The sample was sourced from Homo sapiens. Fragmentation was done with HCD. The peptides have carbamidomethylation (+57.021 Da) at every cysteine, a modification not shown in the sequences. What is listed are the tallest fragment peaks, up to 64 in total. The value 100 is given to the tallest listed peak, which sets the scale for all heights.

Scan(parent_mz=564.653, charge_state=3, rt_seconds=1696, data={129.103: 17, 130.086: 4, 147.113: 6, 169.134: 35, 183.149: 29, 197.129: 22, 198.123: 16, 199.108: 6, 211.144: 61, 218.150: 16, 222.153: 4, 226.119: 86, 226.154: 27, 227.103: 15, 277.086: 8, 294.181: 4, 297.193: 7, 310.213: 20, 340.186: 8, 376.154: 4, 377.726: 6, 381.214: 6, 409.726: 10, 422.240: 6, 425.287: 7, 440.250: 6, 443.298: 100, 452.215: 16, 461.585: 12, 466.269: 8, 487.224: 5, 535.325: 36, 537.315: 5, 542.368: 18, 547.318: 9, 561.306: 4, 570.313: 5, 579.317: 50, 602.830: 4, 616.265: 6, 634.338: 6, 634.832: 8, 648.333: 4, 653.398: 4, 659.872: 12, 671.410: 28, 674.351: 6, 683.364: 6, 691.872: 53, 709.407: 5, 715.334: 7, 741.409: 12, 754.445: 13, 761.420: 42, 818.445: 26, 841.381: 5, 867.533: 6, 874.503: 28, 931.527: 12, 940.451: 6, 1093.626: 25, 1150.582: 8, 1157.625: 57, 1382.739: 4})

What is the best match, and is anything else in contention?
{"LPVPQPEIM[Oxidation]EVPKAK": 0.95}

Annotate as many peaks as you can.
129.103	y1-H2O
130.086	y1-NH3
147.113	y1
169.134	internal-PV-CO
183.149	a2
197.129	internal-PV
198.123	internal-PQ-CO
199.108	internal-PE-CO
211.144	b2
218.150	y2
222.153	y4²⁺
226.119	internal-PQ
226.154	internal-PK
227.103	internal-PE
277.086	internal-M[Oxidation]E
294.181	internal-PVP
297.193	internal-PKA
310.213	b3
340.186	internal-PEI
376.154	internal-M[Oxidation]EV
377.726	y7-CH4SO²⁺
409.726	y7²⁺
422.240	internal-PVPQ
425.287	y4-H2O
443.298	y4
452.215	internal-PQPE
461.585	y12³⁺
466.269	y8²⁺
487.224	internal-PEIM[Oxidation]
535.325	b5
542.368	y5
547.318	y10-CH4SO²⁺
570.313	y10-H2O²⁺
579.317	y10²⁺
616.265	internal-PEIM[Oxidation]E
634.338	y11-H2O²⁺
634.832	y11-NH3²⁺
648.333	internal-PVPQPE
653.398	y6-H2O
659.872	y12-CH4SO²⁺
671.410	y6
683.364	y12-NH3²⁺
691.872	y12²⁺
709.407	y13-CH4SO²⁺
715.334	internal-PEIM[Oxidation]EV
741.409	y13²⁺
754.445	y7-CH4SO
761.420	b7
818.445	y7
867.533	y8-CH4SO
874.503	b8
931.527	y8
1093.626	y10-CH4SO
1150.582	b10
1157.625	y10
1382.739	y12